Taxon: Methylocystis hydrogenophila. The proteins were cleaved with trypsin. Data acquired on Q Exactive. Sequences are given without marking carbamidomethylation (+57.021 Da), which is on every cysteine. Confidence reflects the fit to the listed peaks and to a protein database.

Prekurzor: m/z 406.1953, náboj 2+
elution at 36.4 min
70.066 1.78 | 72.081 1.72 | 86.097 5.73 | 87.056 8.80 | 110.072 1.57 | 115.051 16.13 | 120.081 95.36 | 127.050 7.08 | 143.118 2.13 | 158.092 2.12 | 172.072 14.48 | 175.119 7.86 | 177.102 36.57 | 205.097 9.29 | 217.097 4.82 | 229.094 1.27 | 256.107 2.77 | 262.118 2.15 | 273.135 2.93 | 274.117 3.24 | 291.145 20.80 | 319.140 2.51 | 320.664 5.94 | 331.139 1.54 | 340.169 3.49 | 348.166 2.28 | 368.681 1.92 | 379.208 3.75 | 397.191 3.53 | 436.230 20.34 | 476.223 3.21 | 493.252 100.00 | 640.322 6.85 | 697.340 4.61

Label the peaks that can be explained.
87.056 a2, 115.051 b2, 120.081 F immonium, 158.092 y1-NH3, 172.072 b3, 175.119 y1, 177.102 GF-CO internal, 205.097 GF internal, 262.118 GGF internal, 291.145 a4, 319.140 b4, 320.664 y6++, 379.208 y3, 397.191 parent-H2O++, 436.230 y4, 476.223 y5-NH3, 493.252 y5, 640.322 y6, 697.340 y7

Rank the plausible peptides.
GGGFGGGFR
Estimated probability: 99%

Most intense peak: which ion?
m/z 493.252: y5, the last 5 residues (GGGFR), charge 1+.

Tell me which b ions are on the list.
b2, b3 and b4.

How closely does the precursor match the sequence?
m/z (calc) = 406.1959; error = -1.5 ppm.